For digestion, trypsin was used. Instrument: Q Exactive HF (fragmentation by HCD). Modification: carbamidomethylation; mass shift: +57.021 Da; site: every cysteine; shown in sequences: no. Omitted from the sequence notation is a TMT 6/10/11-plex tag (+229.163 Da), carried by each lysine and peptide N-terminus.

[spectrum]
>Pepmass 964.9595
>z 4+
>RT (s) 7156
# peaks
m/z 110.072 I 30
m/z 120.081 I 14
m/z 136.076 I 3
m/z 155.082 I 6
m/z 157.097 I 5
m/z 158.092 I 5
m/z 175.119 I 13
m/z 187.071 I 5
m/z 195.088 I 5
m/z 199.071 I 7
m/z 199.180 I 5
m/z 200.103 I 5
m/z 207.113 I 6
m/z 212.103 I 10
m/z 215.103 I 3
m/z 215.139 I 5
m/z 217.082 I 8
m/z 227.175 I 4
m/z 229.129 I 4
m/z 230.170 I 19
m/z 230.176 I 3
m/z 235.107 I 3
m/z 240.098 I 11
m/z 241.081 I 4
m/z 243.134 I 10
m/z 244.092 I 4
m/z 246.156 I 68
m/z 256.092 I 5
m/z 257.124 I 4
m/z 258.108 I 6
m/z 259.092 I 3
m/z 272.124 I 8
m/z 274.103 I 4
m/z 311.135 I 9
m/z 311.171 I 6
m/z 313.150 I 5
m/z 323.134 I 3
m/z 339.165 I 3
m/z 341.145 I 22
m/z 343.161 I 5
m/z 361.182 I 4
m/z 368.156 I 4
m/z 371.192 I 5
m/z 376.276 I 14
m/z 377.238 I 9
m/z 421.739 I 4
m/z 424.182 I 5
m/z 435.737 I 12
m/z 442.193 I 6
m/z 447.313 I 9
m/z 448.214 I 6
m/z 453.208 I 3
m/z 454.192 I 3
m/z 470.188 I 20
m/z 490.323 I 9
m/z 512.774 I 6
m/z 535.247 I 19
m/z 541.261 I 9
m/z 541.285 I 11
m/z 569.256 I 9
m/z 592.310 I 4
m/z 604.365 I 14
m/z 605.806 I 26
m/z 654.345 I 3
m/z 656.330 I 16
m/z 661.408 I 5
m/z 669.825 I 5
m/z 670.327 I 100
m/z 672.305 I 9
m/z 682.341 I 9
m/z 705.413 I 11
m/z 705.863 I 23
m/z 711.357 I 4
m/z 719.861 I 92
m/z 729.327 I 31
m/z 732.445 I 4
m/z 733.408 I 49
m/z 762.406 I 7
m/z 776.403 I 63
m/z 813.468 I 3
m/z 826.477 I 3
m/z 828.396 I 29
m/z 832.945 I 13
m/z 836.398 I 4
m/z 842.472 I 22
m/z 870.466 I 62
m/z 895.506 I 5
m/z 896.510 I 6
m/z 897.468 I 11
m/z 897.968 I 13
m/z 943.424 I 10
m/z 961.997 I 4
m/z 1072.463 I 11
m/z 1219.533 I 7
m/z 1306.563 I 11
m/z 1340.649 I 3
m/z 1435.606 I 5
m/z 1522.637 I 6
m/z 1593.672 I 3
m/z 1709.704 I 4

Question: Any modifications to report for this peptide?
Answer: None to report.

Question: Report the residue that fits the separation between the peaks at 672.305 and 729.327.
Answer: Taking the difference yields 57.022, in agreement with glycine (G), residue mass 57.021.

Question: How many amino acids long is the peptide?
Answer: It has 34 residues.

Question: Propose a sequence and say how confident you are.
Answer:
1. FLNEHPGGEEVLLEQAGVDASESFEDVGHSSDAR | 99%

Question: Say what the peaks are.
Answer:
110.07	imm. H
120.08	imm. F
155.08	int PG
157.10	int GV
158.09	y1-NH3
175.12	y1
187.07	int GE
195.09	int GH
199.07	int SE-H2O
199.18	int LL-CO
200.10	int QA
207.11	int SF-CO
212.10	int PGG
215.10	int VD
215.14	int LE-CO
217.08	int SE
227.18	int LL
229.13	y2-NH3
230.17	intact tag
235.11	int SF
240.10	int EQ-H2O
241.08	int EE-H2O
243.13	int LE
244.09	int NE
246.16	y2
256.09	int DAS-H2O
257.12	int QAG
258.11	int EQ
259.09	int EE
272.12	int GVD
274.10	int DAS
341.15	int PGGE
343.16	int AGVD
361.18	y3
371.19	int LEQ
377.24	b1
435.74	b5++
448.21	y4
470.19	int PGGEE
490.32	b2
512.77	b7++
535.25	y5
541.29	b8++
569.26	int PGGEEV
604.37	b3
605.81	b9++
670.33	b10++
672.31	y6
705.41	a4
719.86	b11++
729.33	y7
733.41	b4
776.40	b12++
828.40	y8
832.95	b13++
842.47	a5
870.47	b5
897.47	b14++
897.97	b14++ 13C
943.42	y9
1072.46	y10
1219.53	y11
1306.56	y12
1435.61	y13
1522.64	y14
1593.67	y15

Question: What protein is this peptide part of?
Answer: Cytochrome b5 type B (CYB5B, O43169), residues 55 to 88.

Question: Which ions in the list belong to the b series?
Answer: b1, b2, b3, b4, b5, b7, b8, b9, b10, b11, b12, b13 and b14.